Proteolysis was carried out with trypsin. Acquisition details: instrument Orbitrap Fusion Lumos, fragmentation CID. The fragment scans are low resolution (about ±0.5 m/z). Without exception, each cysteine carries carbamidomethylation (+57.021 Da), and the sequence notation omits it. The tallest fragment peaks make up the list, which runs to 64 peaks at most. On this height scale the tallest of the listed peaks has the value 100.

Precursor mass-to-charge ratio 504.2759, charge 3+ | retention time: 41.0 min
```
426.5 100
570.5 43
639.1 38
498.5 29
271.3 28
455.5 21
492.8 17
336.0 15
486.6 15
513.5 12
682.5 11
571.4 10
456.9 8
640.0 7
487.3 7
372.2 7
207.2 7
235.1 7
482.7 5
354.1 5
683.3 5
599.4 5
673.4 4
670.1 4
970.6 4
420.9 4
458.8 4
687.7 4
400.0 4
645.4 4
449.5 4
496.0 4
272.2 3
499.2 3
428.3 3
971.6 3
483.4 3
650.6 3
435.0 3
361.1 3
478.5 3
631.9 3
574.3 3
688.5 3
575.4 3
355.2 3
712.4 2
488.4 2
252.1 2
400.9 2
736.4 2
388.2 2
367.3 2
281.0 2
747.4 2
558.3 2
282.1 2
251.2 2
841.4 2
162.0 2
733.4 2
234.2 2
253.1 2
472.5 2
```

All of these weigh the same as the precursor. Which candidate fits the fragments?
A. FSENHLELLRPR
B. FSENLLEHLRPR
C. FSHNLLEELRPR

Select C (FSHNLLEELRPR). Matched b and y ions: 9 for A, 9 for B and 19 for C.

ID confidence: confident
Peak labels:
207.2 a2
235.1 b2
271.3 y4++
336.0 y5++
372.2 b3
426.5 y10+++
428.3 y3
455.5 y11+++
456.9 y7++
498.5 prec-H2O+++
513.5 y8++
570.5 y9++
599.4 b5
639.1 y10++
682.5 y11++
712.4 b6
841.4 b7
970.6 b8
971.6 b8 iso1